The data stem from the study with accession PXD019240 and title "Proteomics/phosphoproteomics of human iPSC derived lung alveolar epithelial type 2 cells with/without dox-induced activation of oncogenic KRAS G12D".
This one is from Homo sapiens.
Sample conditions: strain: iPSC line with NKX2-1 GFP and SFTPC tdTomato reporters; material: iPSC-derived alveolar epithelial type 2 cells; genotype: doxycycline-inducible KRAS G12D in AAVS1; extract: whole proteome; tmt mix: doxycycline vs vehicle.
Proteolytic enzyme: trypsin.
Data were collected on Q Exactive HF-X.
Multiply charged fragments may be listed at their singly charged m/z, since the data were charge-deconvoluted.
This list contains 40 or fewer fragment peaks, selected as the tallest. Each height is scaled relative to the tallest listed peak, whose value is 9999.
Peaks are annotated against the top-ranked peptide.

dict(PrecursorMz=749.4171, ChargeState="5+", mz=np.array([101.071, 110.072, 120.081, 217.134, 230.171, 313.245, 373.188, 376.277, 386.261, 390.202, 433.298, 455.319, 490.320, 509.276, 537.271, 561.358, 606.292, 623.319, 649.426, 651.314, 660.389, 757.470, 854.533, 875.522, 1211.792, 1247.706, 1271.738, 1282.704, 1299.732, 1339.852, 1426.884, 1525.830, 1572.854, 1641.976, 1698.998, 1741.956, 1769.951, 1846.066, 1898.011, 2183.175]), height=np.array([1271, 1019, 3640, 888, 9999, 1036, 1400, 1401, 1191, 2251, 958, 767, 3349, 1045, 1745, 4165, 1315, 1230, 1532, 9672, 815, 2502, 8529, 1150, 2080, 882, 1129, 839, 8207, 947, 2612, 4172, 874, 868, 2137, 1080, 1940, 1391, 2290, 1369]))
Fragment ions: 101.071 (immonium Q); 120.081 (immonium F); 230.171 (intact tag); 373.188 (internal-PFQ); 376.277 (y1); 390.202 (b1); 433.298 (y2); 455.319 (internal-PK(+229.16)); 490.320 (y3); 509.276 (a2); 537.271 (b2); 561.358 (y4); 623.319 (a3); 649.426 (internal-PPPK(+229.16)); 651.314 (b3); 660.389 (internal-SSQK(+229.16)); 854.533 (y7); 875.522 (internal-PPPK(+229.16)PE); 1211.792 (y8); 1271.738 (a7); 1282.704 (b7-NH3); 1299.732 (b7); 1339.852 (y9); 1426.884 (y10); 1525.830 (b9); 1641.976 (y12); 1698.998 (y13); 1741.956 (a11); 1769.951 (b11); 1846.066 (y14); 1898.011 (b12)
Interpretation: (+229.16)-C(+57.02)FNPPPK(+229.16)PEPFQFGQSSQK(+229.16)PPVAGGK(+229.16)
Reliability: confident
Runners-up: none close
Molecular formula: C161[13C]16H272N38[15N]4O44S
Precursor mass error: +0.4 ppm
Matched intensity: 88%
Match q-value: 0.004
Residues the ladder does not order: P4-K7, P8-E9, P10-F11, Q15-S16, P20-V22